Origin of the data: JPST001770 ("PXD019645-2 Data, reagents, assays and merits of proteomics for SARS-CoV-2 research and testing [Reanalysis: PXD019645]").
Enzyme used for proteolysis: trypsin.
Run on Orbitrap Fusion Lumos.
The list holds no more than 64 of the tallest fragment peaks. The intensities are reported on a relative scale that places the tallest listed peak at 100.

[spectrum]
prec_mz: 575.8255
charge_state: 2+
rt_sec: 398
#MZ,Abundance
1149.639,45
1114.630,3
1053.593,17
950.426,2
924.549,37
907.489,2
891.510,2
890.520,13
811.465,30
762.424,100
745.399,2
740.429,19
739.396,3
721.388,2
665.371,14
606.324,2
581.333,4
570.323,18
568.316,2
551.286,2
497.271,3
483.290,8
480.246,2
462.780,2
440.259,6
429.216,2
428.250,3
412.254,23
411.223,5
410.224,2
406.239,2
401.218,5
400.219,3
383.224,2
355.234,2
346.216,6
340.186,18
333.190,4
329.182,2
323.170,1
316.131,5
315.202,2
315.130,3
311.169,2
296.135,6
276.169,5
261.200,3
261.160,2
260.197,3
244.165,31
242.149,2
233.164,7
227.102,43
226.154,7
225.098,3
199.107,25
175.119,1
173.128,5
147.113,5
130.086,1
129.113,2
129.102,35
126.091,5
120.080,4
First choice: PELAK(+42.01)SAPAPK [99%]
Chemical formula: C52H87N13O16 | Error: -2.5 ppm | Backbone bonds with an ion: 10 of 10
Explained peaks:
- immonium K(ac)-NH3, 126.091
- y1-H2O+, 129.102
- y1-NH3+, 130.086
- y1+, 147.113
- a2+, 199.107
- y2-H2O+, 226.154
- b2+, 227.102
- y5++, 242.149
- y2+, 244.165
- AK(+42.01)S-H2O internal, 311.169
- y3+, 315.202
- AK(+42.01)S internal, 329.182
- b3+, 340.186
- LAK(+42.01) internal, 355.234
- AK(+42.01)SA internal, 400.219
- y8++, 406.239
- b4+, 411.223
- y4+, 412.254
- y9++, 462.780
- y5+, 483.290
- y6+, 570.323
- b5+, 581.333
- b7-H2O+, 721.388
- b7+, 739.396
- y7+, 740.429
- y8+, 811.465
- b9+, 907.489
- y9+, 924.549
- y10+, 1053.593
Likely co-fragmented peptide: LFKPPQPPAR (2+), giving y1+ 175.119, b2+ 261.160, y4+ 440.259, y5+ 568.316, y6+ 665.371, y7+ 762.424, y8+ 890.520